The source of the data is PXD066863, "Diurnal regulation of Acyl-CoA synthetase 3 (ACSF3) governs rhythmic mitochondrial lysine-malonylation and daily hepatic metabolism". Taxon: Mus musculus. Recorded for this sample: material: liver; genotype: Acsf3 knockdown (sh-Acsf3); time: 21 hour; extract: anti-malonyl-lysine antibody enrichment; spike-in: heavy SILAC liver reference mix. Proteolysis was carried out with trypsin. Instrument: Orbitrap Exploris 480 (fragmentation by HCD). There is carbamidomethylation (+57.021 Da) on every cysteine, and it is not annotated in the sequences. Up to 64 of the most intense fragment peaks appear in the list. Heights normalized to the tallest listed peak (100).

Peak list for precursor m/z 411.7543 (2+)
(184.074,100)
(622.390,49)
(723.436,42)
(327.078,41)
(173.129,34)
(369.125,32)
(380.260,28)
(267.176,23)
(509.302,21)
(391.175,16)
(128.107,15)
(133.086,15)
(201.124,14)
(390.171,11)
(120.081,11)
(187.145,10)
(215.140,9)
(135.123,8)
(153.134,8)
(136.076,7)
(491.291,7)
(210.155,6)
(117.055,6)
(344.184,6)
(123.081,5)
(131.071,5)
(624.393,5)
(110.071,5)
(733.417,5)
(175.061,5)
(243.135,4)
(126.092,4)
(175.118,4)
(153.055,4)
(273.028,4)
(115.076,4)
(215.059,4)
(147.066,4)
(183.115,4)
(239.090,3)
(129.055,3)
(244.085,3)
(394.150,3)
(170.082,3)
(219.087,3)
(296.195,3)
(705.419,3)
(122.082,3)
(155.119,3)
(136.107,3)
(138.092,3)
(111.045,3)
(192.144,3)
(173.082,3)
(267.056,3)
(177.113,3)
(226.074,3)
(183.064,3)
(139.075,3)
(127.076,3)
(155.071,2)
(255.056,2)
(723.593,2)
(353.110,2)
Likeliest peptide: VTLELGGK(+6)
Confidence: 0.99
Mods: a heavy SILAC label on K8 | Molecular formula: C30[13C]6H65N9O12 | Monoisotopic mass: 821.4954 Da | Error: -1.6 ppm | Share of listed intensity explained: 40% | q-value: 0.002 | Order not fixed by the main ion series: none
Fragment annotation: 135.123 is y1-H2O | 136.107 is y1-NH3 | 153.134 is y1 | 173.129 is a2 | 183.115 is b2-H2O | 192.144 is y2-H2O | 201.124 is b2 | 210.155 is y2 | 267.176 is y3 | 296.195 is b3-H2O | 344.184 is int(TLE) | 380.260 is y4 | 491.291 is y5-H2O | 509.302 is y5 | 622.390 is y6 | 705.419 is y7-H2O | 723.436 is y7